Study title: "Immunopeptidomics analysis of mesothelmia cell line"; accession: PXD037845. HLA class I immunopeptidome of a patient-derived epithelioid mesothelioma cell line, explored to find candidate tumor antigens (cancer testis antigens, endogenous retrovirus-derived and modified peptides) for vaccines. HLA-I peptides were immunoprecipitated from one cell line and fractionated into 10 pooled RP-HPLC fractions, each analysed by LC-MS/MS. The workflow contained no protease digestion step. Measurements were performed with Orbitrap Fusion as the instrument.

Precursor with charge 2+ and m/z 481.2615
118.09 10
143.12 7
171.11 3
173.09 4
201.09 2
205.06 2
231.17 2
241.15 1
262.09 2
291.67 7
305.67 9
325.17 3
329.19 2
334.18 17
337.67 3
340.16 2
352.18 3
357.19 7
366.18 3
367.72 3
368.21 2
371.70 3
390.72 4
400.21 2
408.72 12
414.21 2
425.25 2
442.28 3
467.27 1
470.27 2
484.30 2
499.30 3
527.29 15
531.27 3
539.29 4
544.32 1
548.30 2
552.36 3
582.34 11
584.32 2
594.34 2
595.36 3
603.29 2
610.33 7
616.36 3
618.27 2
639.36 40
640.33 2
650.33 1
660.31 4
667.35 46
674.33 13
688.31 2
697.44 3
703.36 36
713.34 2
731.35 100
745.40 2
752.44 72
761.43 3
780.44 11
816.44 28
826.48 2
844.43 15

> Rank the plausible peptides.
AERLGM[+15.9949]GLV
P(correct): 99%

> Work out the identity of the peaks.
y1 118.09
a2 173.09
b2 201.09
y2 231.17
internal GM[+15.9949]G 262.09
a3 329.19
b6++ 337.67
b3-NH3 340.16
b3 357.19
b7++ 366.18
b8-NH3++ 414.21
a4 442.28
b4 470.27
a5 499.30
b5 527.29
b6-CH4SO 610.33
b7-CH4SO 667.35
b6 674.33
a7 703.36
b7-H2O 713.34
b7 731.35
y7 761.43
b8-CH4SO 780.44
a8 816.44
y8-CH4SO 826.48
b8 844.43